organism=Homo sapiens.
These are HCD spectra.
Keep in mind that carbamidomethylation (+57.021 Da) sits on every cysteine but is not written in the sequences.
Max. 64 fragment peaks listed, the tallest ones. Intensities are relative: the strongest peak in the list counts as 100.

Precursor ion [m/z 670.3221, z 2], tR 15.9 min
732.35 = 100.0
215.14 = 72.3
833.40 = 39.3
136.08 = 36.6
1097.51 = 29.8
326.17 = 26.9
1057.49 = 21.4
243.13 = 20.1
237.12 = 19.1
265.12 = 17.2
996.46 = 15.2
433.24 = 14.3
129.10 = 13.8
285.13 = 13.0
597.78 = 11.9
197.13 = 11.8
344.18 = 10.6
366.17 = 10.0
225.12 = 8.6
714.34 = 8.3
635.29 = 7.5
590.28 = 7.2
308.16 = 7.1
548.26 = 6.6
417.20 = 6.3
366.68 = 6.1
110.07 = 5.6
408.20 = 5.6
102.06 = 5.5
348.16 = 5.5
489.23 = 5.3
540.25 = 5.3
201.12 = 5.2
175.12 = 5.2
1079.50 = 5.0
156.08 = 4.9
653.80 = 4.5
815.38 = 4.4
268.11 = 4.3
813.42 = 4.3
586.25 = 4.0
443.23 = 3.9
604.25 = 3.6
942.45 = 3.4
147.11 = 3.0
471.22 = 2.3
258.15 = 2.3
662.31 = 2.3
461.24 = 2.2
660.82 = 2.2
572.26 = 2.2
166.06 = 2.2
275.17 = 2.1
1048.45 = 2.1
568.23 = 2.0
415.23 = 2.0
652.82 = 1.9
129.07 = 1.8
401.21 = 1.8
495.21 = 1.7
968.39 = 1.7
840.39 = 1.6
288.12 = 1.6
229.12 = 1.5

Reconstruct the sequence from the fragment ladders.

The precursor at m/z 670.3221, charge 2+, has a neutral mass of 1338.630 Da.

y series read C-terminus first; origin at water plus a proton (19.018):
y1 147.11: +128.09 = K
y2 275.17: +128.06 = Q
y4 433.24: +158.07 = a gap that fits A + S, or G + T (order open)
y5 548.26: +115.02 = D
y6 635.29: +87.03 = S
y7 732.35: +97.06 = P
y8 833.40: +101.05 = T
y9 996.46: +163.06 = Y
y10 1097.51: +101.05 = T
From the final y ion to the whole peptide (MH+): 242.13 = a gap that fits E + L/I, or K + N (order open)

Reading from the N-terminal end, the b series starts at a proton (1.007):
b2 243.13: +242.12 = a gap that fits E + L/I, or K + N (order open)
b3 344.18: +101.05 = T

Result: [242.12 Da]TYTPSD[158.07 Da]QK, incomplete where a mass is shown.

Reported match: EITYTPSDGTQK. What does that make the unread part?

EI accounts for the 242.12 gap (calc. 242.127).
GT accounts for the 158.07 gap (calc. 158.069).
Calculated mass 1338.630 Da; observed 1338.630 Da.

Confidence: secure, 99%
Interpreted peaks: 147.11 y1, 275.17 y2, 433.24 y4, 548.26 y5, 635.29 y6, 732.35 y7, 366.68 y7++, 833.40 y8, 417.20 y8++, 996.46 y9, 1097.51 y10, 243.13 b2, 344.18 b3, 129.10 y1-H2O, 258.15 y2-NH3, 415.23 y4-H2O, 714.34 y7-H2O, 815.38 y8-H2O, 408.20 y8-H2O++, 1079.50 y10-H2O, 540.25 y10-H2O++, 225.12 b2-H2O, 326.17 b3-H2O, 489.23 b4-H2O, 590.28 b5-H2O, 102.06 a1, 215.14 a2, 237.12 internal-TY-CO, 265.12 internal-TY, 348.16 internal-TYT-H2O, 366.17 internal-TYT, 586.25 internal-PSDGTQ, 136.08 imm Y